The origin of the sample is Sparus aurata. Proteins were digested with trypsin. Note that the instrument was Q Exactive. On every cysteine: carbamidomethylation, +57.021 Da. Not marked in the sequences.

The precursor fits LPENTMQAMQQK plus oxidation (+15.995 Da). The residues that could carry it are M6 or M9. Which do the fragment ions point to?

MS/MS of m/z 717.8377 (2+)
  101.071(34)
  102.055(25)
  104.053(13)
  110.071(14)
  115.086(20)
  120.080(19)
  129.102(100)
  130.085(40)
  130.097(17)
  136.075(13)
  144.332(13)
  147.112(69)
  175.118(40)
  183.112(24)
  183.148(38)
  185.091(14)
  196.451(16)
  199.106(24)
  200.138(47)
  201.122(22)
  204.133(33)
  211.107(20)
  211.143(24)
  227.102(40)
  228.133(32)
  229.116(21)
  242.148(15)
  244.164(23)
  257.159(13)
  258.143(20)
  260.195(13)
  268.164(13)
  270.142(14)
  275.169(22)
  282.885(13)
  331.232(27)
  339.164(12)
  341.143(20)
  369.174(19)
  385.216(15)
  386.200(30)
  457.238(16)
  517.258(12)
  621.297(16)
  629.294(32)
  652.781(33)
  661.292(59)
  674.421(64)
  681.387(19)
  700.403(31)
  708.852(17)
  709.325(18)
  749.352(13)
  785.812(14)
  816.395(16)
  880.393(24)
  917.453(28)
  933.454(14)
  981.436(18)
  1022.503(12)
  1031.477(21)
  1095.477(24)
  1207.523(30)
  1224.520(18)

Evidence: y5 at 621.297 and y6 at 749.352. Fits M9. Does not fit M6. The site is M9, that is, LPENTMQAM[+15.9949]QQK.

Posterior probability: 99%
Ion assignments:
ion	m/z
imm Q	101.07
imm E	102.06
imm M	104.05
y1-H2O	129.10
y1-NH3	130.09
y1	147.11
a2	183.15
b2	211.14
y2-H2O	257.16
y2-NH3	258.14
y2	275.17
internal PEN	341.14
y3-H2O	385.22
y3-NH3	386.20
y5	621.30
y11-CH4SO++	629.29
y11-NH3++	652.78
y11++	661.29
p-NH3++	709.33
y6	749.35
y7-CH4SO	816.40
y7	880.39
y8	981.44
y9	1095.48
y10	1224.52